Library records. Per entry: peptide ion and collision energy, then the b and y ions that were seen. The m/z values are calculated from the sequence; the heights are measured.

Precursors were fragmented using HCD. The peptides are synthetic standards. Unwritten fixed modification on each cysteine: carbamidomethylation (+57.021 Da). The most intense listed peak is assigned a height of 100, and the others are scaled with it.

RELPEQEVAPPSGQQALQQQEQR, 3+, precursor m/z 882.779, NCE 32
175.119 (I=4) <y1>
286.151 (I=2) <b2>
303.178 (I=7) <y2>
377.198 (I=3) <b6 2+>
399.235 (I=9) <b3>
432.220 (I=6) <y3>
441.719 (I=10) <b7 2+>
491.254 (I=4) <b8 2+>
526.772 (I=2) <b9 2+>
560.279 (I=8) <y4>
575.299 (I=1) <b10 2+>
625.330 (I=6) <b5>
688.337 (I=11) <y5>
749.374 (I=6) <y13 2+>
753.389 (I=6) <b6>
797.900 (I=100) <y14 2+>
816.396 (I=17) <y6>
823.910 (I=3) <b15 2+>
833.419 (I=4) <y15 2+>
859.429 (I=3) <b16 2+>
882.432 (I=24) <b7>
929.480 (I=13) <y7>
981.500 (I=14) <b8>
1000.517 (I=13) <y8>
1052.537 (I=72) <b9>
1128.576 (I=6) <y9>
1149.590 (I=1) <b10>
1256.634 (I=1) <y10>
1313.656 (I=2) <y11>
1333.675 (I=2) <b12>
1400.688 (I=2) <y12>
1497.740 (I=6) <y13>
1518.755 (I=2) <b14>
1594.793 (I=8) <y14>
1665.830 (I=1) <y15>

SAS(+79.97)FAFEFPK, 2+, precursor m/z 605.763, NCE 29
147.113 (I=14) <y1>
159.076 (I=38) <b2>
244.166 (I=80) <y2>
326.075 (I=11) <b3>
369.695 (I=4) <y6 2+>
391.234 (I=42) <y3>
520.277 (I=25) <y4>
667.345 (I=92) <y5>
738.382 (I=100) <y6>
885.451 (I=31) <y7>
1052.449 (I=22) <y8>

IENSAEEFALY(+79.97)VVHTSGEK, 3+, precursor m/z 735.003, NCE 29
147.113 (I=15) <y1>
243.134 (I=90) <b2>
357.177 (I=13) <b3>
420.209 (I=5) <y4>
444.209 (I=7) <b4>
521.257 (I=22) <y5>
550.245 (I=4) <y9 2+>
606.787 (I=17) <y10 2+>
642.305 (I=19) <y11 2+>
658.315 (I=36) <y6>
715.839 (I=25) <y12 2+>
757.384 (I=20) <y7>
780.361 (I=27) <y13 2+>
844.882 (I=31) <y14 2+>
856.452 (I=21) <y8>
880.401 (I=41) <y15 2+>
923.917 (I=30) <y16 2+>
980.938 (I=100) <y17 2+>
1045.459 (I=32) <y18 2+>
1099.482 (I=42) <y9>
1212.566 (I=34) <y10>
1283.603 (I=38) <y11>
1430.672 (I=15) <y12>

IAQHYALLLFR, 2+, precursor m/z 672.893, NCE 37
175.119 (I=18) <y1>
185.128 (I=10) <b2>
313.187 (I=6) <b3>
322.187 (I=7) <y2>
435.271 (I=10) <y3>
450.246 (I=5) <b4>
516.803 (I=25) <y8 2+>
548.355 (I=15) <y4>
613.309 (I=4) <b5>
616.351 (I=6) <y10 2+>
661.440 (I=21) <y5>
684.346 (I=5) <b6>
732.477 (I=70) <y6>
797.430 (I=4) <b7>
895.540 (I=100) <y7>
910.515 (I=2) <b8>
1032.599 (I=43) <y8>
1160.657 (I=8) <y9>
1231.695 (I=4) <y10>

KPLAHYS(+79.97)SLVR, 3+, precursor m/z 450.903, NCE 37
175.119 (I=100) <y1>
226.155 (I=7) <b2>
274.187 (I=23) <y2>
387.271 (I=12) <y3>
410.276 (I=12) <b4>
471.216 (I=31) <y7 2+>
474.303 (I=50) <y4>
506.734 (I=10) <y8 2+>
547.335 (I=17) <b5>
641.302 (I=12) <y5>
1012.461 (I=4) <y8>

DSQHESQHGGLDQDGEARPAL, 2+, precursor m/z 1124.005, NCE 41
203.066 (I=3) <b2>
203.139 (I=3) <y2>
300.192 (I=26) <y3>
331.125 (I=4) <b3>
456.293 (I=7) <y4>
468.184 (I=49) <b4>
527.330 (I=51) <y5>
597.226 (I=48) <b5>
646.269 (I=2) <b12 2+>
656.373 (I=4) <y6>
684.258 (I=23) <b6>
713.394 (I=100) <y7>
718.350 (I=7) <y14 2+>
812.317 (I=14) <b7>
828.421 (I=8) <y8>
949.376 (I=4) <b8>
956.480 (I=43) <y9>
1063.419 (I=4) <b10>
1066.491 (I=2) <y20 2+>
1071.506 (I=9) <y10>
1241.612 (I=9) <y12>
1298.634 (I=22) <y13>
1435.692 (I=8) <y14>

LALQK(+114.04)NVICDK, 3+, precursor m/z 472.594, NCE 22
147.113 (I=2) <y1>
185.128 (I=28) <b2>
262.140 (I=4) <y2>
268.131 (I=4) <y4 2+>
298.213 (I=5) <b3>
317.665 (I=3) <y5 2+>
334.708 (I=4) <b5 2+>
374.687 (I=2) <y6 2+>
391.730 (I=7) <b6 2+>
422.170 (I=27) <y3>
426.271 (I=9) <b4>
441.264 (I=14) <b7 2+>
495.755 (I=15) <y7 2+>
497.806 (I=2) <b8 2+>
535.254 (I=100) <y4>
559.785 (I=14) <y8 2+>
616.327 (I=91) <y9 2+>
634.323 (I=19) <y5>
635.335 (I=6) <b10 2+>
651.845 (I=52) <y10 2+>
668.409 (I=5) <b5>
748.366 (I=14) <y6>
782.452 (I=9) <b6>
881.520 (I=5) <b7>
990.504 (I=4) <y7>

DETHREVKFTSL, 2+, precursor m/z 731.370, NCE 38
110.071 (I=59) <imm H>
132.102 (I=31) <y1>
219.134 (I=96) <y2>
245.077 (I=83) <b2>
320.182 (I=14) <y3>
384.667 (I=56) <b6 2+>
434.201 (I=32) <b7 2+>
483.183 (I=21) <b4>
498.249 (I=49) <b8 2+>
571.783 (I=58) <b9 2+>
595.345 (I=25) <y5>
639.284 (I=37) <b5>
665.823 (I=10) <b11 2+>
768.327 (I=94) <b6>
867.396 (I=94) <b7>
979.557 (I=19) <y8>
995.490 (I=100) <b8>
1142.559 (I=9) <b9>
1217.664 (I=9) <y10>

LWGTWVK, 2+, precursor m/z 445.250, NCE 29
147.113 (I=7) <y1>
246.181 (I=12) <y2>
300.171 (I=15) <b2>
357.192 (I=1) <b3>
388.708 (I=2) <y6 2+>
432.261 (I=8) <y3>
533.308 (I=6) <y4>
590.330 (I=100) <y5>
776.409 (I=54) <y6>